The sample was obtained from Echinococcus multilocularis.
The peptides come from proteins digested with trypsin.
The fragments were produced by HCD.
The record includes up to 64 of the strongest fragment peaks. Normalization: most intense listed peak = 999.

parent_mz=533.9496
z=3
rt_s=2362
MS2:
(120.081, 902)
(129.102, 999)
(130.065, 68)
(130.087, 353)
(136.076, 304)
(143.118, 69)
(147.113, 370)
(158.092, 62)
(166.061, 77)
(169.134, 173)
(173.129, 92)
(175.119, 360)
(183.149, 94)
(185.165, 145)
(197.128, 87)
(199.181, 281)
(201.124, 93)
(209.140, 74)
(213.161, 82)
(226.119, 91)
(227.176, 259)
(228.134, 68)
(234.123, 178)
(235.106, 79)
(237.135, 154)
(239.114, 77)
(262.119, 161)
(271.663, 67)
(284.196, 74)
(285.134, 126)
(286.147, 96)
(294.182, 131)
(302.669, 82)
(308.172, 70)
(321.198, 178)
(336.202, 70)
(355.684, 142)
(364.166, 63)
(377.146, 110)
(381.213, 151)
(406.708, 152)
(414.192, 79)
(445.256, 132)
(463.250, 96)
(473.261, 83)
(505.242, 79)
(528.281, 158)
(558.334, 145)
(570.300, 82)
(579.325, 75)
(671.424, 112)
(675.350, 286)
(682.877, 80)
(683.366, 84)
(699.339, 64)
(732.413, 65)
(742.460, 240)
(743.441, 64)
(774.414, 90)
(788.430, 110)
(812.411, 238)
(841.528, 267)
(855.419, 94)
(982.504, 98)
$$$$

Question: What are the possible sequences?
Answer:
#1 KNFDLGIHFFSFK (prob. 99%)

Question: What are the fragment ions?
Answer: 129.102 is y1-H2O; 120.081 is immonium F; 147.113 is y1; 130.087 is y1-NH3; 675.350 is b6; 812.411 is y6; 528.281 is y4; 406.708 is y6^2; 381.213 is y3; 294.182 is y2; 788.430 is b7; 377.146 is internal NFD; 463.250 is b8^2; 226.119 is b2-NH3; 505.242 is b4; 284.196 is internal LGI; 308.172 is internal GIH

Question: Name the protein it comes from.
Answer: Voltage dependent anion channel protein 2 (EmuJ_000297500, A0A068Y073), residues 33 to 45.

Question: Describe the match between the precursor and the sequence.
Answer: Calc. m/z 533.9488, error +1.5 ppm.